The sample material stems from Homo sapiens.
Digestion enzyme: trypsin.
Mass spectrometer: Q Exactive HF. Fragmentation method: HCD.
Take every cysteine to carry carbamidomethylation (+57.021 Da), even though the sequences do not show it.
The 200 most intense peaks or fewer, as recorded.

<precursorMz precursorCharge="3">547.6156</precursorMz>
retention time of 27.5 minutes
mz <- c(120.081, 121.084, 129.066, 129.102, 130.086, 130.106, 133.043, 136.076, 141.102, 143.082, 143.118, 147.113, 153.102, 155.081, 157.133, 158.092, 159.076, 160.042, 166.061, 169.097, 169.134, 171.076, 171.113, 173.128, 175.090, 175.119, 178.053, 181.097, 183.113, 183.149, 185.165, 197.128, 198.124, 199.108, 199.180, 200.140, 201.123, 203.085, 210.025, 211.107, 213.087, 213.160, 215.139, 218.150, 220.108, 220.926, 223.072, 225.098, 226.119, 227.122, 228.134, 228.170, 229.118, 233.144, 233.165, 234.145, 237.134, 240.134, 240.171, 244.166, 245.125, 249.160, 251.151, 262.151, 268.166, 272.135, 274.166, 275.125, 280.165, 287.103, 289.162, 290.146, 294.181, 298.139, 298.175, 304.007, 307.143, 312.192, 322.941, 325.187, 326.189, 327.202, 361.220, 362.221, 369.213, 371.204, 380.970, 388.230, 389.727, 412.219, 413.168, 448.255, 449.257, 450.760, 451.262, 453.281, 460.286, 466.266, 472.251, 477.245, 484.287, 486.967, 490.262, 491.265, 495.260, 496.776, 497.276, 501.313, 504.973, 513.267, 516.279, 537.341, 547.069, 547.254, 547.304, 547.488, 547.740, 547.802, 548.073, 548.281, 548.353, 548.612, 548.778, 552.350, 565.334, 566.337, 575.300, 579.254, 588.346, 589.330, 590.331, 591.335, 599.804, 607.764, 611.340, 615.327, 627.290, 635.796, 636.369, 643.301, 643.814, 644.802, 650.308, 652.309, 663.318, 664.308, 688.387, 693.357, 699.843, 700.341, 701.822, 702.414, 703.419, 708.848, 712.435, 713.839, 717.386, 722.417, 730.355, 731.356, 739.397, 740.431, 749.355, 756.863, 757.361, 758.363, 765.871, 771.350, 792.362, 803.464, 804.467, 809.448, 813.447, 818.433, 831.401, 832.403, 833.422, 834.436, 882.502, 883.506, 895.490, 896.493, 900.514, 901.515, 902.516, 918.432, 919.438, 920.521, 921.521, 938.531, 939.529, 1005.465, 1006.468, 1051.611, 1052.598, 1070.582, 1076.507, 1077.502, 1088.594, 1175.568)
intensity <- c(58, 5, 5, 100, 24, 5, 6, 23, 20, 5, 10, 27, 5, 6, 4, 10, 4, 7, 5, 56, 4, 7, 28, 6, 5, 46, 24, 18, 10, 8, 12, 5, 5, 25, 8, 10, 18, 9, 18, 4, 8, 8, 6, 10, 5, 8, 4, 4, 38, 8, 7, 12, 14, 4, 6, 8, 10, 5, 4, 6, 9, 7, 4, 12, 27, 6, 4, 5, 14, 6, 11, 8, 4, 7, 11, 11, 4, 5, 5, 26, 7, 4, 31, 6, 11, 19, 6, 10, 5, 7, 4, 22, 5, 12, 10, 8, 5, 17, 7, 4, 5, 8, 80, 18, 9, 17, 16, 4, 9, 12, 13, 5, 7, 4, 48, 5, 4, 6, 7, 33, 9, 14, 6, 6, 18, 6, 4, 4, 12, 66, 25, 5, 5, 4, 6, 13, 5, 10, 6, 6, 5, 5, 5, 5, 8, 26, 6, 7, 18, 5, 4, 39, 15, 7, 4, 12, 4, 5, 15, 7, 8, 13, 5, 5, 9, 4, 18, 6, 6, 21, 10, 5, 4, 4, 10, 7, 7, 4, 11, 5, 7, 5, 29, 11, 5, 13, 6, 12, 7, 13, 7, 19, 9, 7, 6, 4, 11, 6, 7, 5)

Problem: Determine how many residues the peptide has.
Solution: The peptide has 16 residues.

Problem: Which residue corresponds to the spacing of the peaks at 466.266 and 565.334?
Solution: Subtraction gives 99.068, which matches the residue mass of valine (V) (99.068).

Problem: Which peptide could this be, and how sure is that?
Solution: PAVPTVASSTDMLHSK
ID confidence: almost certain, 99%

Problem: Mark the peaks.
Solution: y(1) at 147.11, y(2) at 234.15, y(3) at 371.20, y(4) at 484.29, y(5) at 615.33, y(6) at 730.36, y(7) at 831.40, y(8) at 918.43, y(9) at 1005.47, y(10) at 1076.51, y(11) at 1175.57, b(2) at 169.10, b(3) at 268.17, b(5) at 466.27, b(6) at 565.33, b(7) at 636.37, y(1)-H2O at 129.10, y(1)-NH3 at 130.09, b(5)-H2O at 448.26, a(2) at 141.10, a(3) at 240.17, a(6) at 537.34, y(1)-H2O M+1 at 130.11, b(5)-H2O M+1 at 449.26, b(6) M+1 at 566.34, y(6) M+1 at 731.36, y(7) M+1 at 832.40, y(8) M+1 at 919.44, y(9) M+1 at 1006.47, y(10) M+1 at 1077.50

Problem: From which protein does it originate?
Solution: Cytoskeleton-associated protein 5 (CKAP5, Q14008), residues 1966 to 1981.

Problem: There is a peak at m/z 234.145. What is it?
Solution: m/z: 234.145 | Ion: y(2) | Description: the last 2 residues (SK), charge 1+

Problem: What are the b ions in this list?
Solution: b2, b3, b5, b6 and b7.

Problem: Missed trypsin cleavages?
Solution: None were missed.